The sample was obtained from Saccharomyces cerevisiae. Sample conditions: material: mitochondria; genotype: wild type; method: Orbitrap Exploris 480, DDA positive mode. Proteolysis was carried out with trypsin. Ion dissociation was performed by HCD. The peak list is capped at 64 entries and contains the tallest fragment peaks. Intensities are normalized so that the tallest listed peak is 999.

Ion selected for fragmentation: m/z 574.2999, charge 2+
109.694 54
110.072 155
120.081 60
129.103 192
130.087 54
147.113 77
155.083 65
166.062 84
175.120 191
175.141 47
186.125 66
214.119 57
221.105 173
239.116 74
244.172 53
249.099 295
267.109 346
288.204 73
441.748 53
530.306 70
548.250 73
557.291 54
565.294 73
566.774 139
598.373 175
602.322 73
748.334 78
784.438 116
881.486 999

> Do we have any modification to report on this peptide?
No, none to report.

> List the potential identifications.
EHPGEPNVIR (confident)

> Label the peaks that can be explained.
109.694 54 ?
110.072 155 imm H
120.081 60 ?
129.103 192 ?
130.087 54 ?
147.113 77 ?
155.083 65 int PG
166.062 84 ?
175.120 191 y1
175.141 47 ?
186.125 66 int NV-CO
214.119 57 int NV
221.105 173 ?
239.116 74 a2
244.172 53 ?
249.099 295 b2-H2O
267.109 346 b2
288.204 73 y2
441.748 53 ?
530.306 70 ?
548.250 73 ?
557.291 54 ?
565.294 73 precursor-H2O++
566.774 139 ?
598.373 175 y5
602.322 73 ?
748.334 78 ?
784.438 116 y7
881.486 999 y8

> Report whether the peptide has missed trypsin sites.
None were missed.